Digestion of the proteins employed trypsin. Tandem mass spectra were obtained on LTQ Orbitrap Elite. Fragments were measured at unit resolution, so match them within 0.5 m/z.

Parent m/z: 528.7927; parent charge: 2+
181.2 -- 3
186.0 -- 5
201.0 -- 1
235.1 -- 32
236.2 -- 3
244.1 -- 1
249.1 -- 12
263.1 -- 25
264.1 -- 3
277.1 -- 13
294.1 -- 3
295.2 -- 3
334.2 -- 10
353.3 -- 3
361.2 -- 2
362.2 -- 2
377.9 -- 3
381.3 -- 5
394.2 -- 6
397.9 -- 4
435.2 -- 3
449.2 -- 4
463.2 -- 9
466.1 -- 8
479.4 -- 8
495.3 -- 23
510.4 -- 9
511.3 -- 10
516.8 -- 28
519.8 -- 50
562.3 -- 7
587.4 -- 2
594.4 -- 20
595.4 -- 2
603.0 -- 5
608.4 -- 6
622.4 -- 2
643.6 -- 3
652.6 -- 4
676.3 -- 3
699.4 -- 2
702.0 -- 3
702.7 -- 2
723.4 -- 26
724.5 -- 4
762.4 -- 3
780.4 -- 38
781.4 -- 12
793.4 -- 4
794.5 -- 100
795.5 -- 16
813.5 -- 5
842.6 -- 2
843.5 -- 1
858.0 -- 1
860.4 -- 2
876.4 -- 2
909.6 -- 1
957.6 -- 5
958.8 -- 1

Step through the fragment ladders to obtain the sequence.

The precursor m/z of 528.7927 at charge 2+ translates to a neutral mass of 1055.571 Da.

The y ladder begins at 19.018 (water plus a proton) and is read from the C-terminus:
y(n) 181.2: +162.2 = a gap of unknown composition
y(n) 294.1: +112.9 = L/I
y(n) 381.3: +87.2 = S
y(n) 495.3: +114.0 = N
y(n) 594.4: +99.1 = V
y(n) 723.4: +129.0 = E
y(n) 794.5: +71.1 = A
y(n) 957.6: +163.1 = Y
Delta (MH+ - last y): 99.0 = V

b ladder, read from the N-terminal end, beginning with a proton (1.007):
b2 263.1: +262.1 = perhaps D + F, or D + M(+15.99), or M + M, or V + Y (order unknown)
b3 334.2: +71.1 = A
b4 463.2: +129.0 = E
b5 562.3: +99.1 = V
b6 676.3: +114.0 = N
b8 876.4: +200.1 = perhaps A + E, or C + P, or L/I + S, or T + V (order unknown)
Delta (MH+ - H2O - last b): 162.2 = a gap of unknown composition

From these steps alone: VYAEVNSL<gap 162.2>. Leu and Ile weigh the same, so both are written L.

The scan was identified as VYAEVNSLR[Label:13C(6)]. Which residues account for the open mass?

162.2: R[Label:13C(6)], 162.121 by calculation
Whole peptide: calculated 1055.571 Da, measured 1055.571.

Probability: 0.99
Matched peaks: 181.2 is y1, 235.1 is a2, 263.1 is b2, 294.1 is y2, 334.2 is b3, 381.3 is y3, 397.9 is y7++, 463.2 is b4, 479.4 is y8++, 495.3 is y4, 519.8 is p-H2O++, 562.3 is b5, 594.4 is y5, 595.4 is y5 isotope, 676.3 is b6, 723.4 is y6, 724.5 is y6 isotope, 794.5 is y7, 795.5 is y7 isotope, 876.4 is b8, 957.6 is y8, 958.8 is y8 isotope